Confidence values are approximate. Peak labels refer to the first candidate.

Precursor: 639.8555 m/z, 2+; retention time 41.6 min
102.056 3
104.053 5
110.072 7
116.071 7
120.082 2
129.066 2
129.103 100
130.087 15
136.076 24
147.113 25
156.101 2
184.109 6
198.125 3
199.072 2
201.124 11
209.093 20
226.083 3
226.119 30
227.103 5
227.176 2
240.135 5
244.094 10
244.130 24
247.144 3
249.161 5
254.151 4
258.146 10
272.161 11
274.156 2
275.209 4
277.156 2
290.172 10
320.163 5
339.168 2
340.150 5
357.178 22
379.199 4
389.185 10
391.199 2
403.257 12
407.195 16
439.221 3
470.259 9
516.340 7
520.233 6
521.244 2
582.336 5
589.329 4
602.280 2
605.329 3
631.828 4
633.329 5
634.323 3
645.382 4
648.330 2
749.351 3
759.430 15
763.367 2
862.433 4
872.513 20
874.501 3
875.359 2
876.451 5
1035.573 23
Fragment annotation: E immonium 102.06, y(1)-H2O 129.10, y(1)-NH3 130.09, Y immonium 136.08, y(1) 147.11, int. NE-H2O 226.08, b(2)-H2O 226.12, b(2)-NH3 227.10, int. LL 227.18, int. NE 244.09, b(2) 244.13, int. YI-CO 249.16, y(2)-H2O 272.16, int. YI 277.16, y(2) 290.17, int. INE-H2O 339.17, int. INE 357.18, a(3) 379.20, b(3)-H2O 389.19, int. YIN 391.20, y(3) 403.26, b(3) 407.20, int. INEL 470.26, y(4) 516.34, y(9) 2+ 582.34, b(5) 634.32, y(5) 645.38, y(6) 759.43, b(6) 763.37, y(7) 872.51, b(7) 876.45, y(8) 1035.57
Peptide matches:
1) DKYINELLE[+14.0157]K 90%
Modified residues: methylation on E9 | Elemental formula: C58H95N13O19 | Calculated mass: 1277.6867 Da | Precursor error: +7.6 ppm | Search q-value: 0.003 | Protein: PH domain-containing protein DDB_G0275795 (DDB_G0275795, Q1ZXL0) | Species: Dictyostelium discoideum | Order not shown by the fragments: none

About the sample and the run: The sample material stems from Dictyostelium discoideum. The peptides come from proteins digested with trypsin. Fragmentation was carried out by HCD, with Q Exactive as the instrument.